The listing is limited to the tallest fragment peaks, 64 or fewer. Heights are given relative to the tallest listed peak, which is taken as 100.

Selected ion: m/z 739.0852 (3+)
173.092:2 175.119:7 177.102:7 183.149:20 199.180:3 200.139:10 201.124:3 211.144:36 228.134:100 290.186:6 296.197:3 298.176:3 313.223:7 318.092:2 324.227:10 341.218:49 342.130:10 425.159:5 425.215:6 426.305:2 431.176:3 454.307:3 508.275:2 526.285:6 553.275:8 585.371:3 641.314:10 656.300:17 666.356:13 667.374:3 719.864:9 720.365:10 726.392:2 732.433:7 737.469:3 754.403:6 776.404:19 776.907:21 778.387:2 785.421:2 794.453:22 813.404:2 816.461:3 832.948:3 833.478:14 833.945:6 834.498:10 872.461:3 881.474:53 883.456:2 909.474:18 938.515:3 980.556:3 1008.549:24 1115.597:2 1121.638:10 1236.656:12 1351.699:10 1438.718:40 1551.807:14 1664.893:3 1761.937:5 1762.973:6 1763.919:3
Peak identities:
- y1, 175.119
- y3, 425.215
- y4, 553.275
- y5, 666.356
- y6, 794.453
- y7, 909.474
- y8, 1008.549
- y9, 1121.638
- y10, 1236.656
- y11, 1351.699
- y12, 1438.718
- y12^2, 719.864
- y13, 1551.807
- y13^2, 776.404
- y14, 1664.893
- y14^2, 832.948
- y15, 1761.937
- y15^2, 881.474
- b2, 228.134
- b3, 341.218
- b4, 454.307
- y15-H2O^2, 872.461
- a2, 200.139
- a3, 313.223
- a4, 426.305
- int(IP-CO), 183.149
- int(IS), 201.124
- int(IP), 211.144
- int(SDD), 318.092
- int(LIP), 324.227
- int(ISDD), 431.176
- int(PLISD), 526.285
- int(PLISDD), 641.314
- y12^2 13C, 720.365
- y13^2 13C, 776.907
Match: (cam)-LGLIPLISDDIVDKLQYSR (confidence 0.70) / anything else (confidence 0.30)
Measured neutral mass: 2214.234 Da

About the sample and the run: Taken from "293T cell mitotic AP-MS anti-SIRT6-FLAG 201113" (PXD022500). The sample analysed here came from Homo sapiens. The study asks how SIRT6 and the anaphase-promoting complex (APC/C) regulate each other during mitosis. HEK293T cells stably expressing FLAG-tagged SIRT6 or an empty vector were arrested in mitosis with paclitaxel, and anti-FLAG immunoprecipitates were analysed by affinity purification mass spectrometry to find SIRT6 interaction partners. The sample: strain: HEK293T; material: cells; treatment: paclitaxel (mitotic arrest); time: mitosis; medium: DMEM with 10% fetal bovine serum; extract: anti-FLAG immunoprecipitation, in-gel digest. The enzyme used for digestion was trypsin. Mass spectrometer: Q Exactive HF. Fragmentation method: HCD.